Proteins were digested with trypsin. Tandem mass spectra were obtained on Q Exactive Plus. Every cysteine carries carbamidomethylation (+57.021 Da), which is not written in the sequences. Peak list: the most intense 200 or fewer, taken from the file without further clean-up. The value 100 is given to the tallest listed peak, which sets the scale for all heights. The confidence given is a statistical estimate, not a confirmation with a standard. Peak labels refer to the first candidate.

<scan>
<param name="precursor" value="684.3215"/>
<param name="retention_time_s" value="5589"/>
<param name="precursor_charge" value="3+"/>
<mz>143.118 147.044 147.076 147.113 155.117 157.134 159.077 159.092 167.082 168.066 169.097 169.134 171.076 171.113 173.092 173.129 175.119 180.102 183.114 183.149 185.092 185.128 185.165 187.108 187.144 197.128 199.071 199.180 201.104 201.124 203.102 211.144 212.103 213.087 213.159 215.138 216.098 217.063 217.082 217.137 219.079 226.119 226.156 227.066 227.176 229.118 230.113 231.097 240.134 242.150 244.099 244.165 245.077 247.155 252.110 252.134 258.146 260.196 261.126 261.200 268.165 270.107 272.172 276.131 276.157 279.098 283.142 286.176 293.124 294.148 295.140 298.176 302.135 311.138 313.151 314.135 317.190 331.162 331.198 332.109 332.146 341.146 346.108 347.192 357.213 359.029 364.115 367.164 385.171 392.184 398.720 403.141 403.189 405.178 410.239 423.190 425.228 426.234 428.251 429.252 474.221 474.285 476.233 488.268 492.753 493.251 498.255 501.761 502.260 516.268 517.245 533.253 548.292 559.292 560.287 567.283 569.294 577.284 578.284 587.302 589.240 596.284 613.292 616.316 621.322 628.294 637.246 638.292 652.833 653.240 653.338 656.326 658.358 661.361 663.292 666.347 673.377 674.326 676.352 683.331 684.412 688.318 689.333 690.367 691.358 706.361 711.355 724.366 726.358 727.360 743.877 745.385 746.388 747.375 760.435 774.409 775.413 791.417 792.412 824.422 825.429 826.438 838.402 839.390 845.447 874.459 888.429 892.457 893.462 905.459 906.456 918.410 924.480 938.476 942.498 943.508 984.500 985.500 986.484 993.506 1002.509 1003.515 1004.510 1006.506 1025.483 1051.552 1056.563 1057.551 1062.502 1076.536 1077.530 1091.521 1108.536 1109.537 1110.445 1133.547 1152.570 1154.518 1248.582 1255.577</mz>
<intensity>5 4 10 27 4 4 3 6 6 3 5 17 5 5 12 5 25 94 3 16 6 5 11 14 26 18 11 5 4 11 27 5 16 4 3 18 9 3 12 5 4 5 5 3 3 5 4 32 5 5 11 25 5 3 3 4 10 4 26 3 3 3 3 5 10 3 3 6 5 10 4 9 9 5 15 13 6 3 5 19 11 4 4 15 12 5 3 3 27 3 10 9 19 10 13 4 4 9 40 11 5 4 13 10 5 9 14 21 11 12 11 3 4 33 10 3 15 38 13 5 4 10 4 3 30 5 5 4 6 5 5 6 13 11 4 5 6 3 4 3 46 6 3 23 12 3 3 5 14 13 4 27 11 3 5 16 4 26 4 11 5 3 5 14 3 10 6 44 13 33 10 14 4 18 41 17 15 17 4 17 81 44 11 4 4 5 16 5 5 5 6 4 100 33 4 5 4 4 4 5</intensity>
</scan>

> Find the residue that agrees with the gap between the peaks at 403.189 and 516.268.
The residue matching the gap of 113.079 is leucine or isoleucine (L/I), residue mass 113.084.

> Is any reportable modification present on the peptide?
Yes. Reportable: deamidation on Q2.

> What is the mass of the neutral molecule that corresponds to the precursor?
Neutral mass = 3 × (m/z − 1.00728) = 2049.943 Da.

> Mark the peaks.
147.113: y1+ +K; 276.157: y2+ +E; 347.192: y3+ +A; 476.233: y4+ +E; 577.284: y5+ +T; 690.367: y6+ +L; 791.417: y7+ +T; 905.459: y8+ +N; 1002.509: y9+ +P; 501.761: y9++; 1133.547: y10+ +M; 567.283: y10++; 1248.582: y11+ +D; 231.097: b2+ +TQ(+0.98); 332.146: b3+ +T; 403.189: b4+ +A; 516.268: b5+ +I; 587.302: b6+ +A; 674.326: b7+ +S; 918.410: b9+ +ED; 258.146: y2-H2O+; 888.429: y8-NH3+; 984.500: y9-H2O+; 492.753: y9-H2O++; 493.251: y9-NH3++; 213.087: b2-H2O+; 314.135: b3-H2O+; 385.171: b4-H2O+; 498.255: b5-H2O+; 569.294: b6-H2O+; 656.326: b7-H2O+; 203.102: a2+; 488.268: a5+; 268.165: internal-TAI-H2O; 286.176: internal-TAI; 295.140: internal-PNT-H2O; 302.135: internal-Q(+0.98)TA; 313.151: internal-PNT; 332.109: internal-SED; 357.213: internal-TAIA; 426.234: internal-PNTL; 502.260: y9++ M+1; 578.284: y5+ M+1; 906.456: y8+ M+1; 985.500: y9-H2O+ M+1; 1003.515: y9+ M+1; 1004.510: y9+ M+2

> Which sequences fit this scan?
* TQ(+0.98)TAIASEDMPNTLTEAEK: confident, 98%